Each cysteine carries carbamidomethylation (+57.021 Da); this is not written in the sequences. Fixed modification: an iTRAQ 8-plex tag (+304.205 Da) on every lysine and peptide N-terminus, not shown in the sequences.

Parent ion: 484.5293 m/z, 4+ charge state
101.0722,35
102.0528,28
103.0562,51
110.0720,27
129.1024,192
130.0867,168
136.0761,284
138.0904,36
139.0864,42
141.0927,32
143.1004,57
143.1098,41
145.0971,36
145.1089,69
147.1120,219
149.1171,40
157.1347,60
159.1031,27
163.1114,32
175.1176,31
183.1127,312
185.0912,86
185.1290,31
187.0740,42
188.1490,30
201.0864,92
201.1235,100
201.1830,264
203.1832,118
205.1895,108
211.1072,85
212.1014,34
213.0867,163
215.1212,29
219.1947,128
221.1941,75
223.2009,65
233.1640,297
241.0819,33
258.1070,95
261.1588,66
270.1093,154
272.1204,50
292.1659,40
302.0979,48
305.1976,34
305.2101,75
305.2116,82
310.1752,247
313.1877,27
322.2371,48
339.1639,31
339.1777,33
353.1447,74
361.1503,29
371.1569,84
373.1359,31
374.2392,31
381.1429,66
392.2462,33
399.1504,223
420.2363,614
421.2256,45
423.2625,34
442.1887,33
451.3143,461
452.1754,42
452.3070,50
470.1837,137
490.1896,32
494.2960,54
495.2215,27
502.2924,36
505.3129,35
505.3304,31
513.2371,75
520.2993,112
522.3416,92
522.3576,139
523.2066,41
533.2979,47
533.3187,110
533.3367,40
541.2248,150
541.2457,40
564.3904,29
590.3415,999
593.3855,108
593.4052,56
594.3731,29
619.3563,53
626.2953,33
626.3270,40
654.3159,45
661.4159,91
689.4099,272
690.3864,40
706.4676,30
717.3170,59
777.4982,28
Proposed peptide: DLGVPDGEAALAAK (confidence 0.99)
Modifications: only the fixed ones; Chemical formula: C71[13C]14H143N21[15N]2O27; Calculated mass: 1934.0934 Da; Precursor error: -2.7 ppm; Intensity explained: 39%; Cleavages seen: 9 of 13; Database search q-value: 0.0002; Protein: KN motif and ankyrin repeat domain-containing protein 2 (KANK2, A0ABI7YVR2); Organism: Felis catus; Neutral mass: 1934.088 Da; Order taken from the database: P5-A9
Matched peaks: y1 = 451.3143 | y2 = 522.3576 | y3 = 593.3855 | y4 = 706.4676 | y5 = 777.4982 | b1 = 420.2363 | b2 = 533.3187 | b3 = 590.3415 | b4 = 689.4099 | a1 = 392.2462 | a2 = 505.3304 | a4 = 661.4159 | int. GEA = 258.1070 | int. EAA = 272.1204 | int. DGE = 302.0979 | int. PDGE = 399.1504 | int. PDGEA = 470.1837 | int. PDGEAA = 541.2248 | imm. E = 102.0528 | intact tag = 305.2101

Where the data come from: The material is from Felis catus. The protease used was trypsin. Acquired on TripleTOF 5600.